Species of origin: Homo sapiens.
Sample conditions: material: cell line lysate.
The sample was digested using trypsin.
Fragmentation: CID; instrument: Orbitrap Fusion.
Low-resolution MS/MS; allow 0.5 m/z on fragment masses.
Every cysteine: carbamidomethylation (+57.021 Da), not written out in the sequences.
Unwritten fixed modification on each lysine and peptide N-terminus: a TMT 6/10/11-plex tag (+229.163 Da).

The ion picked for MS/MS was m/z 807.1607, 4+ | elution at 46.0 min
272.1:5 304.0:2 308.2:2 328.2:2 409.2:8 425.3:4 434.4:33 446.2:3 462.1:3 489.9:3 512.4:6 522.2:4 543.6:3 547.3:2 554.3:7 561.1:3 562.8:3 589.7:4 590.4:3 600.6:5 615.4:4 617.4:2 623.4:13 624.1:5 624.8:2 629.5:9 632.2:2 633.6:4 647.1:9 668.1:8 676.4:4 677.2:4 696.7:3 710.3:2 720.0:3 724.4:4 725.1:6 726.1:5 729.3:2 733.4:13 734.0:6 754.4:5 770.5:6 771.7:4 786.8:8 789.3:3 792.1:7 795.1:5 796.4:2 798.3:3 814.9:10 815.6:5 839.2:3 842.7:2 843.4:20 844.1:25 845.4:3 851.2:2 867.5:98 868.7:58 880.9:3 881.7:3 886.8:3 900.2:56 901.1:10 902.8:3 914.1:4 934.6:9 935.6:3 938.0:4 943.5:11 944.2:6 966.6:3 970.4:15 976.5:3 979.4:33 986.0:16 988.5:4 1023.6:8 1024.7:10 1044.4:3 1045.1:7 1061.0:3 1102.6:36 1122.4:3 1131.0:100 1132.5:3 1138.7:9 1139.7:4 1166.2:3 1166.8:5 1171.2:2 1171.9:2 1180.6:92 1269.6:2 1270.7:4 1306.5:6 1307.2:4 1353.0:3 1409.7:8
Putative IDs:
- RNDSIYEASSLYGISAMDGVPFTLHPR (firm, 99%)
Modifications: only the fixed ones; Monoisotopic mass: 3224.6127 Da; Order not shown by the fragments: R1-D3, S4-I5, Y6-A8, S9-L11, P26-R27
Peaks accounted for:
b19++	1131.0
y7	867.5
b14++	900.2
b16++	979.4
y7++	434.4
b13++	843.4
b16-H2O++ or b16-NH3++	970.4
b11++	733.4
y5	623.4
b15++	943.5
y19++	1024.7
b12++	814.9
b15-H2O++	934.6
y10	1138.7
b10-H2O++	668.1
y3	409.2
y9	1023.6
y6	770.5
y2	272.1
b5	815.6
y10 iso1	1139.7
y4	522.2
b3	615.4
y8	966.6
y16++	880.9
y11	1269.6